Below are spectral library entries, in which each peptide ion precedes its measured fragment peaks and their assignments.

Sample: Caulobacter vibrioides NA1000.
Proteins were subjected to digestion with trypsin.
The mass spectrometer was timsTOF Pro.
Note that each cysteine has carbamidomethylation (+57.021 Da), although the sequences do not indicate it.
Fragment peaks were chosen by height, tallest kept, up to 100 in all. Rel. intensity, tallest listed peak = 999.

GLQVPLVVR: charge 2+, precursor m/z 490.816
211.1400 -- 18
244.1596 -- 16
257.1570 -- 14 y2-NH3
281.1626 -- 17 b3-H2O
292.1999 -- 69 y5^2
299.1718 -- 31 b3
352.2271 -- 11
356.2264 -- 18 y3-NH3
367.2001 -- 21
371.2498 -- 15
373.2509 -- 40 y3
373.7864 -- 15
380.2274 -- 13 b4-H2O
396.7585 -- 22
398.2410 -- 27 b4
411.7691 -- 12
413.8119 -- 14
486.3226 -- 15
487.3367 -- 18
549.3363 -- 40
564.6163 -- 21
566.3652 -- 19 y5-NH3
577.2492 -- 11
583.3911 -- 999 y5
583.4230 -- 34
584.3661 -- 14
598.3823 -- 14
603.3427 -- 16
645.8582 -- 16
665.4437 -- 15 y6-NH3
682.4587 -- 286 y6
682.4783 -- 19
683.4355 -- 11
683.4976 -- 13
793.4633 -- 25
793.4924 -- 61 y7-NH3
810.4791 -- 17
810.5195 -- 103 y7
811.5614 -- 15
812.5262 -- 30
971.6350 -- 13
Probability correct: 99%

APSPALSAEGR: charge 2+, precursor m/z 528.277
227.1183 -- 18
232.1356 -- 23
237.1517 -- 15
239.1138 -- 24
239.1212 -- 12
244.1252 -- 13
256.1264 -- 22 b3
302.1979 -- 14
321.1949 -- 20
324.1902 -- 13
327.1649 -- 22
343.2014 -- 14
347.1848 -- 16
353.1779 -- 33 b4
353.2151 -- 15
354.2198 -- 31
359.1562 -- 13
361.1874 -- 46 y3
391.2412 -- 11
396.2277 -- 16 a5
398.1685 -- 17
406.1708 -- 15
414.2366 -- 17
414.7460 -- 21
424.2197 -- 32 b5
426.2175 -- 16
432.2224 -- 36 y4
432.2408 -- 11
434.2249 -- 14
435.2235 -- 26 y9-H2O^2
435.7329 -- 59
444.2336 -- 97 y9^2
454.2318 -- 11
455.2144 -- 12
466.1992 -- 11
466.6882 -- 16
471.7544 -- 11
472.2517 -- 24
492.7582 -- 178 y10^2
502.2433 -- 14
509.3095 -- 59 a6
519.2531 -- 385 y5
519.2736 -- 13 parent-H2O^2
519.7754 -- 26
530.3029 -- 155
537.3088 -- 20 b6
538.2986 -- 11
550.2270 -- 14
584.3512 -- 107
586.3132 -- 10
586.3592 -- 15
597.2181 -- 12
601.3734 -- 11
603.2974 -- 12
606.3193 -- 16 b7-H2O
615.3205 -- 13 y6-NH3
632.3098 -- 10
632.3351 -- 287 y6
658.3695 -- 20
663.3259 -- 12
693.3352 -- 17
699.3784 -- 17
703.3763 -- 240 y7
783.4003 -- 16 y8-NH3
800.4283 -- 999 y8
831.3820 -- 14
842.4702 -- 11
887.4559 -- 384 y9
897.4493 -- 11
913.4925 -- 14
914.4835 -- 11
929.4965 -- 25
943.5099 -- 21
984.5082 -- 221 y10
1039.5729 -- 36
1055.5518 -- 428 parent
Probability correct: 99%